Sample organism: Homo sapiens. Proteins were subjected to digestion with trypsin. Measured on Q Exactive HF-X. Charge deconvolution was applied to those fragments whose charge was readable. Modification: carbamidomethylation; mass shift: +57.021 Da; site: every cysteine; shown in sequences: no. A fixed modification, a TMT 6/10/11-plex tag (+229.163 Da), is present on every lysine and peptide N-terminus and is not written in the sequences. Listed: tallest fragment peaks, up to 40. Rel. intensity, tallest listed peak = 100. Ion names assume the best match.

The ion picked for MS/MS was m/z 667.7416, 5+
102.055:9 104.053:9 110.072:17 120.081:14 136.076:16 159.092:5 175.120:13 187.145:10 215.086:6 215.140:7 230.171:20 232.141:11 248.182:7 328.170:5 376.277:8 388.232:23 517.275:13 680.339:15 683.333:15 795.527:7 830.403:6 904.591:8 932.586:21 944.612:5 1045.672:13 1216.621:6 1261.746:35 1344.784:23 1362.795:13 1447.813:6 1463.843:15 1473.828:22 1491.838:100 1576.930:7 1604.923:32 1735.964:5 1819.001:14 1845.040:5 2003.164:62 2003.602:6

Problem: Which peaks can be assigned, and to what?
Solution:
  102.055 E immonium
  104.053 M immonium
  110.072 H immonium
  136.076 Y immonium
  175.120 y1
  187.145 internal LT-28
  215.140 internal LT
  230.171 tag ion
  232.141 y2
  388.232 y4
  517.275 y5
  680.339 y6
  795.527 b3
  904.591 a4
  932.586 b4
  1045.672 b5
  1261.746 b7
  1344.784 b8-18
  1362.795 b8
  1463.843 a9
  1473.828 b9-18
  1491.838 b9
  1576.930 a10
  1604.923 b10
  1735.964 b11
  1819.001 b12-18

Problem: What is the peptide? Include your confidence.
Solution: {"KHAHLTDTEIMTLVDETNM(+15.99)YEGVGR": "90%", "KHAHLTDTEIM(+15.99)TLVDETNMYEGVGR": "10%"}
These differ only in where the modification sits.

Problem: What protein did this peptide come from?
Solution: Prefoldin subunit 1 (PFDN1, O60925), residues 42 to 66.

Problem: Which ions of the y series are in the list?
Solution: y1, y2, y4, y5 and y6.

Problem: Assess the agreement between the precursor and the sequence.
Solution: With a calculated m/z of 667.7421, the error comes to -0.7 ppm.

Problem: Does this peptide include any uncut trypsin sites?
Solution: missed=1; after K1.